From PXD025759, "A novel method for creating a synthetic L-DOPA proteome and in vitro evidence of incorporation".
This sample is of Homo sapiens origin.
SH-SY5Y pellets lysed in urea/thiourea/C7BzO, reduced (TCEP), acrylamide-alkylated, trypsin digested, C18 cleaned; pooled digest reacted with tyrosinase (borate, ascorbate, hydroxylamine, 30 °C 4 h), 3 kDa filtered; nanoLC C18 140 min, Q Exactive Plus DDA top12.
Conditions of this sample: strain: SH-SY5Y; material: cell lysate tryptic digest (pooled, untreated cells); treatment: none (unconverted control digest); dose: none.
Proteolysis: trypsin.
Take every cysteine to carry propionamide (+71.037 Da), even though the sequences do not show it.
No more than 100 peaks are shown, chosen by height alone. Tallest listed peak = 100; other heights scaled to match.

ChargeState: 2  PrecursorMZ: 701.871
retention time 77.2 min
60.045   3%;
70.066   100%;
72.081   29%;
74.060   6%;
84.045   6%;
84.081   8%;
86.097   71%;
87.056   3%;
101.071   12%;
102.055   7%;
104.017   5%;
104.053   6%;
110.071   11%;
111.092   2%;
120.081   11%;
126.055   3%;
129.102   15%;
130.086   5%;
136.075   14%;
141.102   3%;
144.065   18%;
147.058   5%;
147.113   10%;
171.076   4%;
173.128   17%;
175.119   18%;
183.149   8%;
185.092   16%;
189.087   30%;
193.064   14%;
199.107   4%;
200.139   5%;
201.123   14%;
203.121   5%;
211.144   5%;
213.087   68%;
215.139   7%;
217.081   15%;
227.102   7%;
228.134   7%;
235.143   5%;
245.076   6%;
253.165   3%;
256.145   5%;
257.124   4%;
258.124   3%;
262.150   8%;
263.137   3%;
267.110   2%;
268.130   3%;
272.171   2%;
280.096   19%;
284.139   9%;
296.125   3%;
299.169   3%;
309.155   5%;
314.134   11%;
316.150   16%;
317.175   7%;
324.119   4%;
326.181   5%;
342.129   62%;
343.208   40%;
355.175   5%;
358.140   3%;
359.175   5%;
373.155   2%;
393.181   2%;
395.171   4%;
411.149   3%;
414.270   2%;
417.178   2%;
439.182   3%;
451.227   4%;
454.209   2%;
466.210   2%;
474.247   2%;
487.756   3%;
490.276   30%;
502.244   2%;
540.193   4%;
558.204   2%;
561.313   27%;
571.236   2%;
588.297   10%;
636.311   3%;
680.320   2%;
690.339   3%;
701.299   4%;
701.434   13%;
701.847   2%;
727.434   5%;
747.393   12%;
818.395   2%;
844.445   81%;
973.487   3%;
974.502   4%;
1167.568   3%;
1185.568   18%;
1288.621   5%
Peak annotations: y1 175.12, y5 636.31, y8 974.50, y8 2+ 487.76, b2 201.12, b3 316.15, a1 60.05, a2 173.13, imm(P) 70.07, imm(Q-NH3) 84.05, imm(L/I) 86.10, imm(Q) 101.07
Leading candidate: SIDLPIQSSLCR
How sure: highly likely
Modifications: only the fixed ones | Intensity explained: 24% | Bonds covered: 5 of 11 | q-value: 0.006 | Observed mass: 1401.727 Da | Order not shown by the fragments: S1-I2, P5-Q7, S8-C11
Likely also present: DTPDEPWAFPAR, 2+, precursor 701.32. Ions: b2 217.08, b3 314.13, y3 343.21, y4 490.28, b5 558.20, y5 561.31, y6 747.39, y7 844.45, y8 973.49, y10 1185.57